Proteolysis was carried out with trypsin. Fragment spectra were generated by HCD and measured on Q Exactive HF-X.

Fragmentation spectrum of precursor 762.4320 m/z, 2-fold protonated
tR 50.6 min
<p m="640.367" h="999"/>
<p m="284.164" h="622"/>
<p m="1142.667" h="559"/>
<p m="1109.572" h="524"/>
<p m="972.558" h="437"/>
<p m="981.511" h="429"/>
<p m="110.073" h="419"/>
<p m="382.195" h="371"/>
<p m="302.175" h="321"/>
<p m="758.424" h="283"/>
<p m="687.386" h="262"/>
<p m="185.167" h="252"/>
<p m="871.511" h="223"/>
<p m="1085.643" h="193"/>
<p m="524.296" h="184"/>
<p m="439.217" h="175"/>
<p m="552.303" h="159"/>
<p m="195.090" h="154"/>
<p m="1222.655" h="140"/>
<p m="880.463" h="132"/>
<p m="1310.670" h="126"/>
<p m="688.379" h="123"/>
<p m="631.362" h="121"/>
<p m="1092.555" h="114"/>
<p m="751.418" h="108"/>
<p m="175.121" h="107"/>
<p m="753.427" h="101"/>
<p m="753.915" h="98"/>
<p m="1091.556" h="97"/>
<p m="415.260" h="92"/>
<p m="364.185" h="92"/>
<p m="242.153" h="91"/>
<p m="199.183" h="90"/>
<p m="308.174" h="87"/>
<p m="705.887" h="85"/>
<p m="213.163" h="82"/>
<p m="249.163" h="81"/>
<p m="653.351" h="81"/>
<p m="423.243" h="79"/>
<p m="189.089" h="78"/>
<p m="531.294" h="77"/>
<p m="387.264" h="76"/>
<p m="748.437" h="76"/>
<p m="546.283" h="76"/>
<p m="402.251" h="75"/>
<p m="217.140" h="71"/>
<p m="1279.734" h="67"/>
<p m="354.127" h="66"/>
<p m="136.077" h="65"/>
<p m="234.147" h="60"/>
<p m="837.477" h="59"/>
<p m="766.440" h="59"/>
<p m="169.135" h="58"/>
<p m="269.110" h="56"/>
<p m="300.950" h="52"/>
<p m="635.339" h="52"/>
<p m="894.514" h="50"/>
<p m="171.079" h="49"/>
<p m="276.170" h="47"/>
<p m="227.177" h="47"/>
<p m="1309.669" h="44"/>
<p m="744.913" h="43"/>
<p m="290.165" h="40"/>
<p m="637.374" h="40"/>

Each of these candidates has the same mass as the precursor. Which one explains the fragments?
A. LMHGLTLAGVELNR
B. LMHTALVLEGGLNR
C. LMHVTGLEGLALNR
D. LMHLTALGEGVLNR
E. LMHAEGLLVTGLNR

Option A.

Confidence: 0.99
Ion assignments:
mz,ion
175.121,y1
402.251,y3
531.294,y4
687.386,y6
758.424,y7
871.511,y8
972.558,y9
1085.643,y10
1142.667,y11
1279.734,y12
640.367,y12^2
705.887,y13^2
382.195,b3
439.217,b4
552.303,b5
653.351,b6
766.440,b7
837.477,b8
631.362,y12-H2O^2
364.185,b3-H2O
635.339,b6-H2O
217.140,a2
753.427,parent-H2O^2
753.915,parent-NH3^2
195.090,int. HG
242.153,int. LAG
269.110,int. MH
308.174,int. HGL
110.073,imm H